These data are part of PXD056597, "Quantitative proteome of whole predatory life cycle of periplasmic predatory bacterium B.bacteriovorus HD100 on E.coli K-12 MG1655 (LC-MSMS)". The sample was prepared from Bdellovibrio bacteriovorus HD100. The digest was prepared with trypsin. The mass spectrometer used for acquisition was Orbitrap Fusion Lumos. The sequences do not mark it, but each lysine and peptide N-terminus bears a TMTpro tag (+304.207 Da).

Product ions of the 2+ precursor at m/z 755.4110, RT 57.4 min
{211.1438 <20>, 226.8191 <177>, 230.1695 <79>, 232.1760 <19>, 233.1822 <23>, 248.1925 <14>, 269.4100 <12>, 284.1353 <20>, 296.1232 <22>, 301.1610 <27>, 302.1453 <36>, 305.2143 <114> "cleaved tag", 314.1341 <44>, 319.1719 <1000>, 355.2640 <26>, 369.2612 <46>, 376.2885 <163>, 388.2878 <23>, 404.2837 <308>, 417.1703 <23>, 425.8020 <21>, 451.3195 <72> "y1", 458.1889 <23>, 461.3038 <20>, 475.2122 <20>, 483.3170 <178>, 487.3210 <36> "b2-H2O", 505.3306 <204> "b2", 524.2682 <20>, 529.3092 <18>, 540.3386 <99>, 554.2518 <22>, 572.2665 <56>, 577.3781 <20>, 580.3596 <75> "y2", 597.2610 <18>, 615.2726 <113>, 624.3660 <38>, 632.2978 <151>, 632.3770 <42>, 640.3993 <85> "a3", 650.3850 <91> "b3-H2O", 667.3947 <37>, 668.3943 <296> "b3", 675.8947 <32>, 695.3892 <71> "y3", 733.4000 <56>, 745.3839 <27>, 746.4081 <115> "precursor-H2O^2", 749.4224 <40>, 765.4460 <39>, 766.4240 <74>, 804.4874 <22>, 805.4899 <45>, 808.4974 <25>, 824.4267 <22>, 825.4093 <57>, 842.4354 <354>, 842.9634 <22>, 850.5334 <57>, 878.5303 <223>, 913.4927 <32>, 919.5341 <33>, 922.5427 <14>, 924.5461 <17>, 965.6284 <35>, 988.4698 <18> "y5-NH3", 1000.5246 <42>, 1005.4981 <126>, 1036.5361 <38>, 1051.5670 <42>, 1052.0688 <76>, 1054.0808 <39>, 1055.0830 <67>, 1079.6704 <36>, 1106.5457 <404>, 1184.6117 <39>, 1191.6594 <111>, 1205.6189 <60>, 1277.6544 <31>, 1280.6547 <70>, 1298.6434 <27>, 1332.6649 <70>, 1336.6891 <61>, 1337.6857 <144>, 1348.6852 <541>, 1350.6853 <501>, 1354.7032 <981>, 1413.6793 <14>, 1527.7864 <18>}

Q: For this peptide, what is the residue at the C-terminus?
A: K, lysine.

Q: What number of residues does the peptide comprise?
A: Its length is 7 residues.

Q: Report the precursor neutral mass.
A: The calculation (m/z − 1.00728) × 2 returns 1508.807 Da.

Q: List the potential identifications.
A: SLYM[Oxidation]DEK
ID confidence: 0.95
Another precursor seems to contribute: KIDNPSSFADEK, charge 3, m/z 755.10; its peaks: y4 766.42, y5 913.49, b3 965.63, y6 1000.52, b4 1079.67, y8 1184.61, y10 1413.68